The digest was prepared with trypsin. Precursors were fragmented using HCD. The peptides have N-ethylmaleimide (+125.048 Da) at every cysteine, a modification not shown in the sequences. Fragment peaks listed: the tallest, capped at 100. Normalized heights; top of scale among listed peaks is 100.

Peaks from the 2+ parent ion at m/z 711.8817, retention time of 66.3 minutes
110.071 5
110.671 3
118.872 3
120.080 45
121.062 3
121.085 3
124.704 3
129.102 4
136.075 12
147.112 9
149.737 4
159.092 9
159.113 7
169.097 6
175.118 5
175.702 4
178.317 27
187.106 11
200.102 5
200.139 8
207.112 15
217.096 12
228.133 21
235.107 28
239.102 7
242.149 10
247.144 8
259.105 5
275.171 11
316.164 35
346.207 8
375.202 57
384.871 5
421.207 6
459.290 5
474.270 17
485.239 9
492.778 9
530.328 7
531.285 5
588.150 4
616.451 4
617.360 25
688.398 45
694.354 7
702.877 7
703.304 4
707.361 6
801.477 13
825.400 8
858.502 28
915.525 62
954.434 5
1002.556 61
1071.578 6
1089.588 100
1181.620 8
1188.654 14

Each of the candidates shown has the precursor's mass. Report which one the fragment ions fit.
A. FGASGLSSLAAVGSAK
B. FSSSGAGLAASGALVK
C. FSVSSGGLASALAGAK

The answer is C, FSVSSGGLASALAGAK.

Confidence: almost certain, 99%
Annotation:
120.080 imm F
121.085 imm F isotope
129.102 y1-H2O
147.112 y1
159.113 int. SV-CO
169.097 int. SV-H2O
187.106 int. SV
200.102 int. AGA
200.139 y2-H2O
207.112 a2
217.096 b2-H2O
228.133 int. GGL
235.107 b2
242.149 int. GLA
275.171 y3
316.164 b3-H2O
346.207 y4
421.207 b4
459.290 y5
492.778 y12-H2O++
530.328 y6
617.360 y7
688.398 y8
702.877 parent-H2O++
801.477 y9
858.502 y10
915.525 y11
1002.556 y12
1071.578 y13-H2O
1089.588 y13
1188.654 y14